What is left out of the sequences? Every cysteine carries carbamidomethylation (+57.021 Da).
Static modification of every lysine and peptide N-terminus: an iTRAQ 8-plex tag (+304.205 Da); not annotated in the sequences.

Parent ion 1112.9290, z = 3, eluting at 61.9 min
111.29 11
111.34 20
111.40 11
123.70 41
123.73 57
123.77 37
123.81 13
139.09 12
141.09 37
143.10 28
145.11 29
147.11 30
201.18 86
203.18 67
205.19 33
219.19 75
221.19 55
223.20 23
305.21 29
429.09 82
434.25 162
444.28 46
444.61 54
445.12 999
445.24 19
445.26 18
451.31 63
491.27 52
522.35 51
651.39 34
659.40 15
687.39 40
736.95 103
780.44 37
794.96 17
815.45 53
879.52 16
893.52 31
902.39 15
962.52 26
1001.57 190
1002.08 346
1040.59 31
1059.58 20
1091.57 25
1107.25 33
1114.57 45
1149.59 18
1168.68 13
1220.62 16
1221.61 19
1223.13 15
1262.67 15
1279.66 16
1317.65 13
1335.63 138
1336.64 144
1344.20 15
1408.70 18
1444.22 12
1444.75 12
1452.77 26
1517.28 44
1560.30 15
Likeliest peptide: EGPVQFEEDPFGLDKFLEEAK
Match confidence: 99%
PTMs: only the fixed ones | Elemental formula: C132[13C]21H234N33[15N]3O46 | Theoretical neutral mass: 3335.7694 Da | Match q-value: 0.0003 | Neutral mass: 3335.765 Da | Residues whose order the peaks leave open: P3-V4, P10-F11, G12-D14
Labelled peaks: tag ion = 305.21, b1 = 434.25, y1 = 451.31, b2 = 491.27, y2 = 522.35, y3 = 651.39, a4 = 659.40, b4 = 687.39, y7(2+) = 736.95, y4 = 780.44, b5 = 815.45, y10(2+) = 879.52, y5 = 893.52, b6 = 962.52, y12(2+) = 1001.57, y12(2+)+i = 1002.08, y6 = 1040.59, b7 = 1091.57, precursor-NH3(3+) = 1107.25, b8 = 1220.62, b8+i = 1221.61, b9 = 1335.63, b9+i = 1336.64

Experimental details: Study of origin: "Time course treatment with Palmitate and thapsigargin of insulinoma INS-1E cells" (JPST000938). The sample was taken from Rattus rattus. Experimental condition: material: INS-1E insulinoma cells; strain: INS-1E. Protease for the digest: trypsin. Fragmentation by HCD; spectra measured on LTQ Orbitrap Velos.